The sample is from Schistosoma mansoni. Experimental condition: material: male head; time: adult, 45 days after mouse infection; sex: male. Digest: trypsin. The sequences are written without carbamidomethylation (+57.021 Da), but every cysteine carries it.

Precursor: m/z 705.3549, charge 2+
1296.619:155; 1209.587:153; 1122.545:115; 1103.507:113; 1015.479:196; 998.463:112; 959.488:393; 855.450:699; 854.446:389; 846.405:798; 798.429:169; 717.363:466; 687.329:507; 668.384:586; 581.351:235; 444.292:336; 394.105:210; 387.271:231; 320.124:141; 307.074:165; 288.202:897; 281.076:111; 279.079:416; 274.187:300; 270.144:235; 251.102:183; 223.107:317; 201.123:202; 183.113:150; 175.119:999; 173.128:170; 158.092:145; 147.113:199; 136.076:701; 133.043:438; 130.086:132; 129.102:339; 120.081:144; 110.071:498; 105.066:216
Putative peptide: ISSYIESNNNLR - 99%
Molecular formula: C59H96N18O22
Calculated mass: 1408.6947 Da
Error: +0.4 ppm
Share of listed intensity explained: 47%
Cleavages seen: 8 of 11
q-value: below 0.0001
Neutral mass: 1408.695 Da
Residues the ladder does not order: S7-N10
Ion assignments:
175.119 → y1
288.202 → y2
717.363 → y6
846.405 → y7
959.488 → y8
1122.545 → y9
1209.587 → y10
1296.619 → y11
201.123 → b2
158.092 → y1-17
183.113 → b2-18
270.144 → b3-18
173.128 → a2
223.107 → int(SY-28)
251.102 → int(SY)
136.076 → immonium Y